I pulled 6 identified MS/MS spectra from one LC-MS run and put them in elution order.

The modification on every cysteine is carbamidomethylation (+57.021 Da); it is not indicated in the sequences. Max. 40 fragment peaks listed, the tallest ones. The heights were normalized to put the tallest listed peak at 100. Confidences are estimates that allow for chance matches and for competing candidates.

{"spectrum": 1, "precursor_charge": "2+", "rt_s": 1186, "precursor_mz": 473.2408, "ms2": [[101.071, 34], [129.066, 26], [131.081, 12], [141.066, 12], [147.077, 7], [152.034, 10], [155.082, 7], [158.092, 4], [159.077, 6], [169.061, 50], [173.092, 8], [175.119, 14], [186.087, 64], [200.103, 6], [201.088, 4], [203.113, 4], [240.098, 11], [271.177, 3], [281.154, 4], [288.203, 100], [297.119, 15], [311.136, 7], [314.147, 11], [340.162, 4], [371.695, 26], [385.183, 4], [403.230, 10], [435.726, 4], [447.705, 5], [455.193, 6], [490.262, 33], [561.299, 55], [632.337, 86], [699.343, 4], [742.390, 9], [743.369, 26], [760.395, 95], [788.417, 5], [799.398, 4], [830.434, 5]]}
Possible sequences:
1) GQQAASDLR (0.99)
Modifications: none | Bonds covered: 7 of 8 | Protein: LEA5 (RvY_18026-1, A0A1D1W653) | Neutral mass: 944.467 Da | Stretches of unproven order: G1-Q2
Peak annotations: 101.071: Imm-Q, 131.081: internal-AS-CO, 141.066: internal-AS-H2O, 158.092: a2, 159.077: internal-AS, 169.061: b2-NH3, 175.119: y1, 186.087: b2, 200.103: internal-QA, 271.177: y2-NH3, 281.154: y5²⁺, 288.203: y2, 297.119: b3-NH3, 314.147: b3, 371.695: y7-H2O²⁺, 385.183: b4, 403.230: y3, 435.726: y8-H2O²⁺, 490.262: y4, 561.299: y5, 632.337: y6, 742.390: y7-H2O, 743.369: y7-NH3, 760.395: y7

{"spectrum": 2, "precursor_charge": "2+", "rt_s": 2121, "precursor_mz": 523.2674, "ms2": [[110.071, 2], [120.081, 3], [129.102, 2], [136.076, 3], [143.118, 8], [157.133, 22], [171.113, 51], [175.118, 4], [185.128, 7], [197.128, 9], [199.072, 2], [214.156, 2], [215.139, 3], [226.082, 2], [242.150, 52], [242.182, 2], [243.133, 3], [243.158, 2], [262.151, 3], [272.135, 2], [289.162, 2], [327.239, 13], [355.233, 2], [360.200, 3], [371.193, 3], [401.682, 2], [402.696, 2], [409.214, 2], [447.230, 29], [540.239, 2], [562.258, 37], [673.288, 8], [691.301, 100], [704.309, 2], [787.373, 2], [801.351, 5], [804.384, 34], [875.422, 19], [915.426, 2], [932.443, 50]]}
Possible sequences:
1) LGAIEDSANR (0.99)
Modifications: none | Bonds covered: 9 of 9 | Protein: HSP90-1 (RvY_05327-1, A0A1D1UUN8) | Neutral mass: 1044.520 Da | Stretches of unproven order: none
Peak annotations: 143.118: a2, 157.133: internal-AI-CO, 171.113: b2, 175.118: y1, 185.128: internal-AI, 214.156: a3, 215.139: internal-IE-CO, 242.150: b3, 243.133: internal-IE, 272.135: y2-NH3, 289.162: y2, 327.239: a4, 355.233: b4, 360.200: y3, 371.193: internal-GAIE, 402.696: y7²⁺, 447.230: y4, 562.258: y5, 673.288: y6-H2O, 691.301: y6, 804.384: y7, 875.422: y8, 932.443: y9

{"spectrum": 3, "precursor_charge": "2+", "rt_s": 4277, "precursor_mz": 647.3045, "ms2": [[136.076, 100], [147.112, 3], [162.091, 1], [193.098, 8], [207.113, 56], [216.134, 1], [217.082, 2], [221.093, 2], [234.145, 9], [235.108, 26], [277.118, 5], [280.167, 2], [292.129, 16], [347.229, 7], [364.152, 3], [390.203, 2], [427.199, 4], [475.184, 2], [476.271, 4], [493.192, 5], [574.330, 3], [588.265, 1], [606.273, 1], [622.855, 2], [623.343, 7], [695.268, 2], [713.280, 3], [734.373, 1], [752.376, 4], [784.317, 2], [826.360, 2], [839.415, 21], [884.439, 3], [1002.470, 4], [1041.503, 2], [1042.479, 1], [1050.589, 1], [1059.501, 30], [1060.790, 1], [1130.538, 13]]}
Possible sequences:
1) YAGYSEFEISK (0.99)
Modifications: none | Bonds covered: 10 of 10 | Protein: Methyltransferase type 11 domain-containing protein (RvY_10522-1, A0A1D1VD04) | Neutral mass: 1292.594 Da | Stretches of unproven order: none
Peak annotations: 136.076: Imm-Y, 147.112: y1, 193.098: internal-GY-CO, 207.113: a2, 216.134: y2-H2O, 217.082: internal-SE, 221.093: internal-GY, 234.145: y2, 235.108: b2, 277.118: internal-EF, 292.129: b3, 347.229: y3, 364.152: internal-SEF, 390.203: internal-FEI, 476.271: y4, 493.192: internal-SEFE, 623.343: y5, 734.373: y6-H2O, 752.376: y6, 839.415: y7, 1002.470: y8, 1042.479: y9-NH3, 1059.501: y9, 1130.538: y10

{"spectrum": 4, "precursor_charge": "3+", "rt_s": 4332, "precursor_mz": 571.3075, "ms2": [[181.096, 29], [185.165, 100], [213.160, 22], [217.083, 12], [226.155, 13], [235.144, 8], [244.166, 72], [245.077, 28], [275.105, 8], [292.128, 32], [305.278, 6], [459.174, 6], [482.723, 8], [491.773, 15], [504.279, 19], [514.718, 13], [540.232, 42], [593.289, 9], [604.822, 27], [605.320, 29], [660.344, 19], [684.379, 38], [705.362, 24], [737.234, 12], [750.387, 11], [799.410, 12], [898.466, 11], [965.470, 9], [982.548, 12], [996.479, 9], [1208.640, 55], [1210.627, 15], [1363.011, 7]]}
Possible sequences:
1) IVYQPEHDILPYPK (0.90)
Modifications: none | Bonds covered: 5 of 13 | Protein: Uncharacterized protein (RvY_17285-1, A0A1D1W1L2) | Neutral mass: 1710.901 Da | Stretches of unproven order: I1-V2, Y3-Q4, P5-E6, H7-L10, P11-Y12, P13-K14
Peak annotations: 185.165: a2, 213.160: b2, 226.155: y2-H2O, 244.166: y2, 292.128: internal-YQ, 482.723: b8-H2O²⁺, 491.773: y8²⁺, 504.279: b4, 604.822: b10²⁺, 605.320: b10²⁺+i, 660.344: y11-NH3²⁺, 705.362: internal-PEHDIL, 750.387: y12²⁺, 982.548: y8, 1208.640: b10

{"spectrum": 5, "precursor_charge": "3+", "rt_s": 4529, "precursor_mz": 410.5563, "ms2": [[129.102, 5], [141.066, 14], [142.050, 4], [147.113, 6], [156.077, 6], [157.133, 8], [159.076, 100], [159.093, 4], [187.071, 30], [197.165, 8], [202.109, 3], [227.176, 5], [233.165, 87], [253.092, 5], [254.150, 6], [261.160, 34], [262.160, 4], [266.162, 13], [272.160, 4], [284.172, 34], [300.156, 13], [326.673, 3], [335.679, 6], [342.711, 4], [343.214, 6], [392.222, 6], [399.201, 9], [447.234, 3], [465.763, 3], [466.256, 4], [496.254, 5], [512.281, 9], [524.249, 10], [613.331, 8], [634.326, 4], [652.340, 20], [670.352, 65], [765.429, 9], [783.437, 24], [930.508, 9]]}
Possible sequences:
1) DALFIGTLDHK (0.99)
Modifications: none | Bonds covered: 9 of 10 | Protein: Paraoxonase (RvY_05702, A0A1D1UYY3) | Neutral mass: 1228.647 Da | Stretches of unproven order: D1-A2
Peak annotations: 129.102: y1-H2O, 147.113: y1, 159.076: a2, 187.071: b2, 233.165: internal-LF-CO, 253.092: internal-DH, 261.160: internal-LF, 266.162: y2-H2O, 272.160: a3, 284.172: y2, 300.156: b3, 326.673: y6-H2O²⁺, 335.679: y6²⁺, 392.222: y7²⁺, 399.201: y3, 512.281: y4, 613.331: y5, 652.340: y6-H2O, 670.352: y6, 765.429: y7-H2O, 783.437: y7, 930.508: y8

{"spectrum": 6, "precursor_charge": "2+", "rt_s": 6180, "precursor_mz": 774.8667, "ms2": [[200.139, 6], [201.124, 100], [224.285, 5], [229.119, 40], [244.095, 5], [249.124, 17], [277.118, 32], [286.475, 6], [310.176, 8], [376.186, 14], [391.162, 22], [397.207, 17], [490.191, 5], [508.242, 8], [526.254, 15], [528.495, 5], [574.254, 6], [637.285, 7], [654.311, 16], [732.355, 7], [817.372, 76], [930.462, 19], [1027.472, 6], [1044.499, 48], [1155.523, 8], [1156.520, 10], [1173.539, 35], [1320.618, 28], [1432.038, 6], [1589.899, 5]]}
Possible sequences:
1) DIFENIYQESYK (0.99)
Modifications: none | Bonds covered: 9 of 11 | Protein: Isocitrate dehydrogenase [NADP] (RvY_12666-1, A0A1D1VPG5) | Neutral mass: 1547.719 Da | Stretches of unproven order: D1-I2, Y11-K12
Peak annotations: 201.124: a2, 229.119: b2, 244.095: internal-EN, 249.124: internal-FE-CO, 277.118: internal-FE, 310.176: y2, 376.186: b3, 391.162: internal-FEN, 397.207: y3, 508.242: y4-H2O, 526.254: y4, 637.285: y5-NH3, 654.311: y5, 732.355: b6, 817.372: y6, 930.462: y7, 1027.472: y8-NH3, 1044.499: y8, 1155.523: y9-H2O, 1156.520: y9-NH3, 1173.539: y9, 1320.618: y10

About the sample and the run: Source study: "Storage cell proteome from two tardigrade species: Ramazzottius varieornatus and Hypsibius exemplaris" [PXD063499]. Organisms in this study: Ramazzottius varieornatus and Hypsibius exemplaris. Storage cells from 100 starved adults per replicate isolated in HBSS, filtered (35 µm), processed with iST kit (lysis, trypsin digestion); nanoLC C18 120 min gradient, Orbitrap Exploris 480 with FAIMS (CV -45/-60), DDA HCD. Conditions of this sample: material: storage cells; treatment: starved 48 h. Peptides were generated by digestion with trypsin. MS/MS on Orbitrap Exploris 480, fragmentation by HCD.